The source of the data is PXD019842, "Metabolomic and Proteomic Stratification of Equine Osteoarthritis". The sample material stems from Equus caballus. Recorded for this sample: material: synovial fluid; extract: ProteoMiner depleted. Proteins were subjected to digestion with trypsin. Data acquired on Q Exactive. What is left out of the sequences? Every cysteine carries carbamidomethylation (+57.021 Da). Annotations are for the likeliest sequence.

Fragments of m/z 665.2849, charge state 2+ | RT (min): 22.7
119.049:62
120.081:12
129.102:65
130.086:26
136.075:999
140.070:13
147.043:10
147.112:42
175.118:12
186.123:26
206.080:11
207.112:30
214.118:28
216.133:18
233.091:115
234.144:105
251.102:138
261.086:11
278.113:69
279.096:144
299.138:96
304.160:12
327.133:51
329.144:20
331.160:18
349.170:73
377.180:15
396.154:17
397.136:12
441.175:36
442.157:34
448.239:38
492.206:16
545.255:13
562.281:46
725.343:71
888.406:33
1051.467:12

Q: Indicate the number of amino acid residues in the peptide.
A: It has 10 residues.

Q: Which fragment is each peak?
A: 136.075 [Y immonium], 279.096 [b2], 251.102 [a2], 234.144 [y2], 299.138 [internal YY-CO], 349.170 [y3], 725.343 [y6], 278.113 [internal YN], 129.102 [y1-H2O], 327.133 [internal YY], 562.281 [y5], 147.112 [y1], 448.239 [y4], 441.175 [internal YYN], 442.157 [b3], 888.406 [y7], 214.118 [internal NV], 186.123 [internal NV-CO], 130.086 [y1-NH3], 329.144 [internal NVD], 216.133 [y2-H2O], 331.160 [y3-H2O], 492.206 [internal YNVD], 377.180 [internal YNV], 545.255 [y5-NH3], 1051.467 [y8], 261.086 [b2-H2O]

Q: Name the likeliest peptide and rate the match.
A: YDYYYNVDSK
Certainty: very strong, 99%
Other possibilities: none close

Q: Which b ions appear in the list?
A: b2 and b3.

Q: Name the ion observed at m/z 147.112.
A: The peak at m/z 147.112 is y1: the last residue (K), charge 1+.